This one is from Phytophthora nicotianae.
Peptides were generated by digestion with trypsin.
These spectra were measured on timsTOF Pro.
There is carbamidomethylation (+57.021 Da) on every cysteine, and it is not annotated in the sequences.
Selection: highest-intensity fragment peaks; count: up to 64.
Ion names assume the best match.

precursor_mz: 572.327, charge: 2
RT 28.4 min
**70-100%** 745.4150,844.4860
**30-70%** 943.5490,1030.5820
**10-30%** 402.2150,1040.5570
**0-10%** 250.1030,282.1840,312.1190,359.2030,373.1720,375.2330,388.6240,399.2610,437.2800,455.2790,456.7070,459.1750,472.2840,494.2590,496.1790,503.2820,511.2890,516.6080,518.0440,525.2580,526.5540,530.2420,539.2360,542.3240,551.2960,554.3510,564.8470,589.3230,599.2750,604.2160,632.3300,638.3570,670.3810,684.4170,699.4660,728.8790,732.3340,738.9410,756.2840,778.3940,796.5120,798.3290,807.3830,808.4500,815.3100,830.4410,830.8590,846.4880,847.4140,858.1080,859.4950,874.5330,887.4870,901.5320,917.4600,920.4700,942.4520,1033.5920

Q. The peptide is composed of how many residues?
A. 10 amino acid residues.

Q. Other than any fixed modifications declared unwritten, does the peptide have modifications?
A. Nope.

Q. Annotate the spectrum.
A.
375.2330: y3
503.2820: y4
632.3300: y5
745.4150: y6
844.4860: y7
943.5490: y8
472.2840: y8 2+
1030.5820: y9
399.2610: b4
282.1840: b3-H2O

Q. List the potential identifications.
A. LSVVIEQLDK
Match confidence: 90%
Not ruled out: none found

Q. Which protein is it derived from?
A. Dynein heavy chain, cytoplasmic (L917_18307, W2K9T5), residues 1797 to 1806 (shared; other genes: 5).

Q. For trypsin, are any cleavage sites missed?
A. No missed cleavages.

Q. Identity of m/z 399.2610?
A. The annotation at m/z 399.2610 is b4, which stands for the first 4 residues (LSVV), charge 1+.

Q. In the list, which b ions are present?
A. b4.